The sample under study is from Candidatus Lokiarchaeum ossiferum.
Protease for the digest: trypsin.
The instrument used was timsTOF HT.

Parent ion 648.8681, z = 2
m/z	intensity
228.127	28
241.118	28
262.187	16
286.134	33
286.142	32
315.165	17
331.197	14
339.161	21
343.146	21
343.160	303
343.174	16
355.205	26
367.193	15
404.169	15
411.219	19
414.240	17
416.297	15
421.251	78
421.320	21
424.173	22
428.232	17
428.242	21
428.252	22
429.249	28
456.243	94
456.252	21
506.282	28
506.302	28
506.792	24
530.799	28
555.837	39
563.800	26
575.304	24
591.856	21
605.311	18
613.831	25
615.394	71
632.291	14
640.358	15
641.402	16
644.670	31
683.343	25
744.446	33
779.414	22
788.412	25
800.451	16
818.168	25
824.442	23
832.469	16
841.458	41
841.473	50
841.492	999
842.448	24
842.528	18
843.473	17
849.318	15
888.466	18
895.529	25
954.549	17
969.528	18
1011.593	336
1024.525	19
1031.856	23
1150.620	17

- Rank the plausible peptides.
  1) DAVGIPEAQLRK (99%)

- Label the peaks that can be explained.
  y3 +LRK at 416.297 | y5 +AQ at 615.394 | y6 +E at 744.446 | y7 +P at 841.492 | y7++ at 421.251 | y9 +GI at 1011.593 | y9++ at 506.302 | y10++ +V at 555.837 | b3 +DAV at 286.142 | b4 +G at 343.160 | b5 +I at 456.243 | b11 at 1150.620 | a4 at 315.165 | a5 at 428.252 | prec-NH3++ at 640.358

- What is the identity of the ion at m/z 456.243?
  Assignment for m/z 456.243: b5, i.e. the first 5 residues (DAVGI), charge 1+.

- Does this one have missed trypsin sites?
  1 found, after R11.

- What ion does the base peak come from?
  mz=841.492; ion=y7; description=the last 7 residues (PEAQLRK), charge 1+

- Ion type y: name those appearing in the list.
  y3, y5, y6, y7, y9 and y10.